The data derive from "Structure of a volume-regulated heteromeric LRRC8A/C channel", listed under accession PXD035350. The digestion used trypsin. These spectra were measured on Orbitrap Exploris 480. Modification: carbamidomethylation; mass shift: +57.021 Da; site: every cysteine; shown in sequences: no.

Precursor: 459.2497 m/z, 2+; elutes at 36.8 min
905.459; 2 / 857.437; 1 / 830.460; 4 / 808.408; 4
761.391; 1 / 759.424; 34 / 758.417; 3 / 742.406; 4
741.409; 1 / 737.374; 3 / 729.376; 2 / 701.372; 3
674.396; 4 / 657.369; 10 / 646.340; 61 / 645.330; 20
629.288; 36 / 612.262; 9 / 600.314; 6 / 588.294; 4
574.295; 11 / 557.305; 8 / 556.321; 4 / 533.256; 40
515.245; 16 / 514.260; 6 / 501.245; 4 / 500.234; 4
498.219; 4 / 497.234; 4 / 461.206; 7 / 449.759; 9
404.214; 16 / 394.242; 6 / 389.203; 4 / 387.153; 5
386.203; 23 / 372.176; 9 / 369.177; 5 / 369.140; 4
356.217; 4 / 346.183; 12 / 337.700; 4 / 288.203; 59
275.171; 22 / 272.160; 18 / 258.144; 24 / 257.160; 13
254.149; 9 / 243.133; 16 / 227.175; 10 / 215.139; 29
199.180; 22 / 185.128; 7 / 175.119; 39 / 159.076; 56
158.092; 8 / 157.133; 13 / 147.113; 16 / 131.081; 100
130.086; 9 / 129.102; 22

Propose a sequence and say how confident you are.
1. SALLEEQK - firm, 99%

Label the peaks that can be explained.
129.102: y1-H2O
130.086: y1-NH3
131.081: a2
147.113: y1
157.133: internal AL-CO
159.076: b2
185.128: internal AL
199.180: internal LL-CO
215.139: internal LE-CO
227.175: internal LL
243.133: internal LE
254.149: b3-H2O
257.160: y2-H2O
258.144: y2-NH3
272.160: b3
275.171: y2
356.217: internal LLE
369.140: internal EEQ-H2O
372.176: internal LEE
386.203: y3-H2O
387.153: internal EEQ
404.214: y3
500.234: internal LEEQ
515.245: y4-H2O
533.256: y4
646.340: y5
741.409: y6-H2O
759.424: y6
830.460: y7

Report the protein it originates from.
Fas-binding factor 1 (FBF1, Q8TES7, Homo sapiens), residues 863 to 870 (other genes whose proteins hold it: 1).

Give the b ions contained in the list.
b2 and b3.